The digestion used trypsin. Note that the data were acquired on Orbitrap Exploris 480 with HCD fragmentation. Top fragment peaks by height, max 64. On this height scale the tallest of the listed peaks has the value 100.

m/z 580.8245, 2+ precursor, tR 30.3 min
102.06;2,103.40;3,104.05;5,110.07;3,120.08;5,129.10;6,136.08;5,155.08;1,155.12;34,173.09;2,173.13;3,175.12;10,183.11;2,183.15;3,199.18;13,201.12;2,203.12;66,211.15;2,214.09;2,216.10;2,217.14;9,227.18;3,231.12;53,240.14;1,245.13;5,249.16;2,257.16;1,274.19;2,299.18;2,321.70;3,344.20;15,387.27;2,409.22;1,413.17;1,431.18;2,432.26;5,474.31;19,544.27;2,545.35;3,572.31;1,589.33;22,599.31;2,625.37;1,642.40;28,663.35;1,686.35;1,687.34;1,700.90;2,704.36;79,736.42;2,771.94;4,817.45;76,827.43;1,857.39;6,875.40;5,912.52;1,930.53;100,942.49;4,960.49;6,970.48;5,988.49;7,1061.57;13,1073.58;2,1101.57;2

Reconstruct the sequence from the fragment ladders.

Precursor record: m/z 580.8245 | charge 2+ | neutral mass 1159.634 Da.

y series read C-terminus first; origin at water plus a proton (19.018):
y1 175.12: +156.10 = R
y2 274.19: +99.07 = V
y3 387.27: +113.08 = L/I
y4 474.31: +87.04 = S
y5 589.33: +115.02 = D
y6 704.36: +115.03 = D
y7 817.45: +113.09 = L/I
y8 930.53: +113.08 = L/I
y9 1061.57: +131.04 = M
Gap between the last y ion and the whole peptide (MH+): 99.07 = V

The b ladder begins at 1.007 (a proton) and is read from the N-terminus:
b2 231.12: +230.11 = a gap, perhaps M + V
b3 344.20: +113.08 = L/I
b5 572.31: +228.11 = a gap, perhaps D + L/I, or E + V, or M + P
b6 687.34: +115.03 = D

The matching peptide is VMLIDDSIVR; 1159.627 Da is its calculated mass. Telling L from I takes more than these masses.

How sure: confident
Peak labels:
| m/z | ion |
|---|---|
| 104.05 | Imm-M |
| 173.13 | int SI-CO |
| 175.12 | y(1) |
| 183.11 | int SI-H2O |
| 199.18 | int LI-CO |
| 201.12 | int SI |
| 203.12 | a(2) |
| 217.14 | int ML-CO |
| 227.18 | int LI |
| 231.12 | b(2) |
| 245.13 | int ML |
| 257.16 | y(2)-NH3 |
| 274.19 | y(2) |
| 344.20 | b(3) |
| 387.27 | y(3) |
| 409.22 | y(7)++ |
| 431.18 | int IDDS |
| 474.31 | y(4) |
| 572.31 | b(5) |
| 589.33 | y(5) |
| 686.35 | y(6)-H2O |
| 687.34 | b(6) |
| 704.36 | y(6) |
| 817.45 | y(7) |
| 912.52 | y(8)-H2O |
| 930.53 | y(8) |
| 1061.57 | y(9) |
Probable co-eluting peptide: EAAAFRDNLIPLGVTR, 3+, precursor 581.66. Ions: y(4) 432.26, y(5) 545.35, y(6) 642.40, b(8) 875.40, b(9) 988.49, b(10) 1101.57